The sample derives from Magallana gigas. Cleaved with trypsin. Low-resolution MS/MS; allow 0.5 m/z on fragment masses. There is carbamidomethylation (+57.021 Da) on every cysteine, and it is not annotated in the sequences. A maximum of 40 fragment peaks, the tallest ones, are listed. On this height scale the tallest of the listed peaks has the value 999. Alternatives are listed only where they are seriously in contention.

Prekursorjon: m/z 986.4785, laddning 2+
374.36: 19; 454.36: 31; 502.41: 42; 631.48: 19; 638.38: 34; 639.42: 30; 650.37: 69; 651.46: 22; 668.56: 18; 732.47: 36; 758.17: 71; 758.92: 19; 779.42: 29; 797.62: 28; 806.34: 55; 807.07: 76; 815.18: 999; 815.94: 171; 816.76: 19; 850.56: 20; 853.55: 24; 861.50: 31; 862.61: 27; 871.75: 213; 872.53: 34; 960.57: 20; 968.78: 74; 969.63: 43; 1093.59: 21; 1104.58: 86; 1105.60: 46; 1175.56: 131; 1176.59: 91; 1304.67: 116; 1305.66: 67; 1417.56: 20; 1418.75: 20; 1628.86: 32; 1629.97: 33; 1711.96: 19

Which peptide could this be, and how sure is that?
ETLPNLEANEETEQINK
ID confidence: confident, 99%

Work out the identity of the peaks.
mz,ion
374.36,y3
502.41,y4
631.48,y5
732.47,y6
861.50,y7
1104.58,y9
1175.56,y10
1304.67,y11
1628.86,y14
815.18,y14^2
871.75,y15^2
797.62,b7
1711.96,b15
650.37,b6-H2O
779.42,b7-H2O
850.56,b8-H2O
1093.59,b10-H2O
1105.60,y9 13C
1176.59,y10 13C
1305.66,y11 13C
1629.97,y14 13C